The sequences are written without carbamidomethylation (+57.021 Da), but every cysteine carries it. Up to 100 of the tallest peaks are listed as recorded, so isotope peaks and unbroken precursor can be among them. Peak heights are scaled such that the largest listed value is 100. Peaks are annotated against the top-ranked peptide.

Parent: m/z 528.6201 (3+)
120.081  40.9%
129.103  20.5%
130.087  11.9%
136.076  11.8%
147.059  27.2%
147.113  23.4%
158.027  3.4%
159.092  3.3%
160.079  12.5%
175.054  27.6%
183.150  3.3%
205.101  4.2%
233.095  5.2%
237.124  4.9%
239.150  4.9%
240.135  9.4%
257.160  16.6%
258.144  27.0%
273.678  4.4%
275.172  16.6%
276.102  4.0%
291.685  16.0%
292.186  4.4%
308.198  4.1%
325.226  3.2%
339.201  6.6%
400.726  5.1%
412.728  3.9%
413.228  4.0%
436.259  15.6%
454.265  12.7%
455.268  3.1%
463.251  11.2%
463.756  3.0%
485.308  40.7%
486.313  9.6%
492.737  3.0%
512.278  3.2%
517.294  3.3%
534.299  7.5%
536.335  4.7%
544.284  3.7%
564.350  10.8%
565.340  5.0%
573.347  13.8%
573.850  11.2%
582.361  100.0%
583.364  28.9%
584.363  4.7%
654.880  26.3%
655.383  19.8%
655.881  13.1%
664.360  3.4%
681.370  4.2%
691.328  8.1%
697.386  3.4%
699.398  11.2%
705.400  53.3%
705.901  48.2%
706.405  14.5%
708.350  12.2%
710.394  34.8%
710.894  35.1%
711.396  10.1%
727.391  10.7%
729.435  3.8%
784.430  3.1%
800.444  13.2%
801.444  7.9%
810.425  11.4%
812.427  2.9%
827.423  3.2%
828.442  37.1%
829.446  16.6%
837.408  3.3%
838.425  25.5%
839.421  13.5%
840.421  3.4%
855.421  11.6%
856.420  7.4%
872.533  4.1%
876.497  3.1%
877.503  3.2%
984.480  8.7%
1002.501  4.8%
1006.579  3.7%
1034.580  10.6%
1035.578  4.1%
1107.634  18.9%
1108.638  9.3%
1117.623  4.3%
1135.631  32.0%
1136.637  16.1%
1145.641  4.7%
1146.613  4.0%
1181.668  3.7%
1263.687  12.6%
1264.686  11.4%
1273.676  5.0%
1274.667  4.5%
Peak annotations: 147.113: y1 +K; 275.172: y2 +Q; 485.308: y4 +PL; 582.361: y5 +P; 291.685: y5²⁺; 729.435: y6 +F; 876.497: y7 +F; 573.347: y9²⁺ +LR; 654.880: y10²⁺ +Y; 705.400: y11²⁺ +T; 175.054: b1 +[Carbamyl]-M; 276.102: b2 +T; 708.350: b5 +YLR; 855.421: b6 +F; 1002.501: b7 +F; 129.103: y1-H2O; 130.087: y1-NH3; 257.160: y2-H2O; 258.144: y2-NH3; 565.340: y5-NH3; 691.328: b5-NH3; 837.408: b6-H2O; 984.480: b7-H2O; 492.737: b7-H2O²⁺; 147.059: a1; 827.423: a6; 308.198: int. PPL; 339.201: int. PLQ; 436.259: int. PPLQ; 455.268: int. FPPL; 120.081: Imm-F; 136.076: Imm-Y; 292.186: y5²⁺+i; 486.313: y4+i; 573.850: y9²⁺+i; 583.364: y5+i; 584.363: y5+2i; 655.383: y10²⁺+i; 655.881: y10²⁺+2i; 705.901: y11²⁺+i; 706.405: y11²⁺+2i; 856.420: b6+i; 877.503: y7+i
Call: [Carbamyl]-MTYLRFFPPLQK (confidence 99%)
Formula: C76H114N18O17S; Organism: Homo sapiens; Residues whose order the peaks leave open: L4-R5, P9-L10

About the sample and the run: The sample was sourced from Homo sapiens. Recorded for this sample: strain: U2OS; treatment: untreated; time: 0 h; extract: His10-SUMO-2 conjugate purification (denaturing). Protein cleavage by trypsin. Dissociation method: HCD.